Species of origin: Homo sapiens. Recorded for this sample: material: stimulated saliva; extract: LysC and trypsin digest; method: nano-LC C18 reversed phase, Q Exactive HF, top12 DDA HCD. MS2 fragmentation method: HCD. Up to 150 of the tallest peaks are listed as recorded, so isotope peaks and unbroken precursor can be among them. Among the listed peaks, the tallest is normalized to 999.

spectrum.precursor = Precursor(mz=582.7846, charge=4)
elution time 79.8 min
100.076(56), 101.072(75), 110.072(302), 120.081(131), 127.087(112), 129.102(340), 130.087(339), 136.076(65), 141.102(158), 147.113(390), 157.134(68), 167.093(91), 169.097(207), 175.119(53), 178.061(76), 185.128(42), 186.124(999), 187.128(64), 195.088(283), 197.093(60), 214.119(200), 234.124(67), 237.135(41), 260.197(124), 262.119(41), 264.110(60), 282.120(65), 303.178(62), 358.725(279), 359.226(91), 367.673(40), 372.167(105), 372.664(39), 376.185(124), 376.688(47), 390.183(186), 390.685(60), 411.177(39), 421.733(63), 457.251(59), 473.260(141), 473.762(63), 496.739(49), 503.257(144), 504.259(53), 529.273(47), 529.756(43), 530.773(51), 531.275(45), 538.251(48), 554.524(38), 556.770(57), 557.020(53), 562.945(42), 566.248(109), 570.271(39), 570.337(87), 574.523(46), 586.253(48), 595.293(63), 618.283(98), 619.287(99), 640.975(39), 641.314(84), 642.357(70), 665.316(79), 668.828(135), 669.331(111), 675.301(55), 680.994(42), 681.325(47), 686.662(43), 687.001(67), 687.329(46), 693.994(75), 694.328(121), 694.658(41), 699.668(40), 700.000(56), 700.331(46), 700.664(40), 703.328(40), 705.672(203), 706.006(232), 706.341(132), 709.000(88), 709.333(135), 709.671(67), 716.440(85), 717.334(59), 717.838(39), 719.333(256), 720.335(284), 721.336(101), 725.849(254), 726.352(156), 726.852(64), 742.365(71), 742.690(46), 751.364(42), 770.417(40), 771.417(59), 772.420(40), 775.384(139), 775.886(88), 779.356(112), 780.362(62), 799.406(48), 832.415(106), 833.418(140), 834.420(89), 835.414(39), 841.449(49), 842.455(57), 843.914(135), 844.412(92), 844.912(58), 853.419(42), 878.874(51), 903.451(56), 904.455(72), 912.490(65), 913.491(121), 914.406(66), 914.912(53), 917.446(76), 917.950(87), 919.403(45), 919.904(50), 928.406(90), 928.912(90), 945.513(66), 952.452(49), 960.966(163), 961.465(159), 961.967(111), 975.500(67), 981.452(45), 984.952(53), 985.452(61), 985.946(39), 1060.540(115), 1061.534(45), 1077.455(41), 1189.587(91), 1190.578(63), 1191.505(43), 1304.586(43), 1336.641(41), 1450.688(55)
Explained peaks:
* 147.113 = y_1
* 260.197 = y_2
* 716.440 = y_6
* 358.725 = y_6++
* 945.513 = y_8
* 473.260 = y_8++
* 1060.540 = y_9
* 530.773 = y_9++
* 1189.587 = y_10
* 595.293 = y_10++
* 1336.641 = y_11
* 668.828 = y_11++
* 1450.688 = y_12
* 725.849 = y_12++
* 775.384 = y_13++
* 843.914 = y_14++
* 562.945 = y_14+++
* 917.446 = y_15++
* 960.966 = y_16++
* 640.975 = y_16+++
* 686.662 = y_17+++
* 705.672 = y_18+++
* 214.119 = b_2
* 779.356 = b_7
* 390.183 = b_7++
* 496.739 = b_9++
* 570.271 = b_10++
* 129.102 = y_1-H2O
* 130.087 = y_1-NH3
* 717.334 = y_12-NH3++
* 952.452 = y_16-NH3++
* 197.093 = b_2-NH3
* 186.124 = a_2
* 751.364 = a_7
* 167.093 = internal GH-CO
* 195.088 = internal GH
* 234.124 = internal NF-CO
* 237.135 = internal HV
* 262.119 = internal NF
* 264.110 = internal GHS-H2O
* 282.120 = internal GHS
* 372.167 = internal HSF
* 457.251 = internal NRSV
* 110.072 = imm. H
* 120.081 = imm. F
* 187.128 = a_2 isotope
* 359.226 = y_6++ isotope
* 390.685 = b_7++ isotope
* 473.762 = y_8++ isotope
* 531.275 = y_9++ isotope
* 641.314 = y_16+++ isotope
* 669.331 = y_11++ isotope
* 687.001 = y_17+++ isotope
* 687.329 = y_17+++ 2nd isotope
* 706.006 = y_18+++ isotope
* 706.341 = y_18+++ 2nd isotope
* 717.838 = y_12-NH3++ isotope
* 726.352 = y_12++ isotope
* 726.852 = y_12++ 2nd isotope
* 775.886 = y_13++ isotope
* 780.362 = b_7 isotope
* 844.412 = y_14++ isotope
* 844.912 = y_14++ 2nd isotope
* 917.950 = y_15++ isotope
* 961.465 = y_16++ isotope
* 961.967 = y_16++ 2nd isotope
* 1061.534 = y_9 isotope
Hits:
1) NVGHSFHVNFEDNDNRSVLK | 0.99
PTMs: none; Calculated mass: 2327.1043 Da; Intensity explained: 58%; Backbone bonds with an ion: 14 of 19; Protein's organism: Homo sapiens; Measured neutral mass: 2327.109 Da; Stretches of unproven order: N1-V2, N13-D14, N15-V18